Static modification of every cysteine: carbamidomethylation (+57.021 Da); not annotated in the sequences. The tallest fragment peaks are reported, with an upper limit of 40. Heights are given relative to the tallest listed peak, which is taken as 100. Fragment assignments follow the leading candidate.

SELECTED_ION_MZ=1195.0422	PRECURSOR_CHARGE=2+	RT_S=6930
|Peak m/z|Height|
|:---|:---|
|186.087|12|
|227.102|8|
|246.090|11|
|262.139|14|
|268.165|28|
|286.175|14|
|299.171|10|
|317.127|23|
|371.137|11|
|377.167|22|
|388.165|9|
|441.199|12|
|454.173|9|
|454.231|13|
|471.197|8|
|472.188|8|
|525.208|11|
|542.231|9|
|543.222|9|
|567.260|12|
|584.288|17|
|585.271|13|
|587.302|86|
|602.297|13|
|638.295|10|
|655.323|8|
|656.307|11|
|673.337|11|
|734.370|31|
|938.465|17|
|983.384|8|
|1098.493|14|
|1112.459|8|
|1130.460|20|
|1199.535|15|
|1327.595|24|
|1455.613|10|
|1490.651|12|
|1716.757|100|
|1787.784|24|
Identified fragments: 262.139 y2, 377.167 y3, 587.302 y5, 734.370 y6, 938.465 y8, 1098.493 y9, 1199.535 y10, 1327.595 y12, 1490.651 y13, 1716.757 y15, 1787.784 y16, 286.175 b3, 602.297 b6, 673.337 b7, 268.165 b3-H2O, 454.231 b5-NH3, 584.288 b6-H2O, 585.271 b6-NH3, 655.323 b7-H2O, 656.307 b7-NH3, 186.087 int(AN), 227.102 int(PE), 246.090 int(NM), 299.171 int(IAN), 317.127 int(ANM), 388.165 int(ANMA), 441.199 int(PIDD)
Top hit: ATIANMAPEYGATCGFFPIDDK (0.99)
Modified residues: only the fixed ones | Monoisotopic mass: 2388.0766 Da | Error: -2.8 ppm | Intensity explained: 81% | Bonds covered: 12 of 21 | From protein: Aconitate hydratase (acnA, Q5LR20) | Location: 308-329 | Organism: Ruegeria pomeroyi | Order taken from the database: A1-I3, A4-M6, P8-E9, G11-A12, G15-F16, P18-I19, D21-K22

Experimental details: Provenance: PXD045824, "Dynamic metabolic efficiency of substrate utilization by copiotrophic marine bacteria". The study's record names Alteromonas macleodii and Ruegeria pomeroyi DSS-3. Sample conditions: strain: DSS-3; material: cells; medium: acetate. Digestion enzyme: trypsin. Tandem mass spectra were obtained on Orbitrap Fusion.